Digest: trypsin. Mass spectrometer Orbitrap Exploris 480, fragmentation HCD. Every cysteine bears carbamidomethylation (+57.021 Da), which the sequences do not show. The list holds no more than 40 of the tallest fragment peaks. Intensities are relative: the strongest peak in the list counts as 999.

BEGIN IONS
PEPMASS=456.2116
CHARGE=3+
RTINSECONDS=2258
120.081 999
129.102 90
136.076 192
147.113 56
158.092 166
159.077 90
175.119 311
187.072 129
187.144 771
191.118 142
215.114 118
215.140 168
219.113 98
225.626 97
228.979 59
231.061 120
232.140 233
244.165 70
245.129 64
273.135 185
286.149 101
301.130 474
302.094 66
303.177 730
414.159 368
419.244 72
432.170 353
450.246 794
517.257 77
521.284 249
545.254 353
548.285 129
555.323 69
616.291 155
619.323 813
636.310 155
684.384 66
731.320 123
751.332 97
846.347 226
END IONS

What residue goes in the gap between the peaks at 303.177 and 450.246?
The residue matching the gap of 147.069 is phenylalanine (F), residue mass 147.068.

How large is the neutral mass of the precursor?
M = (m/z − 1.00728) × 3 = 1365.613 Da.

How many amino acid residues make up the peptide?
It contains 12 residues.

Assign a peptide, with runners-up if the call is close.
HYMIADDAFAGR (prob. 0.99)

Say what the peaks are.
175.119,y(1)
232.140,y(2)
303.177,y(3)
450.246,y(4)
225.626,y(4)(2+)
521.284,y(5)
636.310,y(6)
751.332,y(7)
301.130,b(2)
432.170,b(3)
545.254,b(4)
616.291,b(5)
731.320,b(6)
846.347,b(7)
158.092,y(1)-NH3
215.114,y(2)-NH3
286.149,y(3)-NH3
414.159,b(3)-H2O
517.257,a(4)
159.077,internal-AD-CO
187.072,internal-AD
191.118,internal-AF-CO
219.113,internal-AF
231.061,internal-DD
120.081,F immonium
136.076,Y immonium

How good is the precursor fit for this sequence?
Theoretical m/z 456.2118; mass error -0.4 ppm.

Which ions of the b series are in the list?
b2, b3, b4, b5, b6 and b7.

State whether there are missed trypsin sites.
None were missed.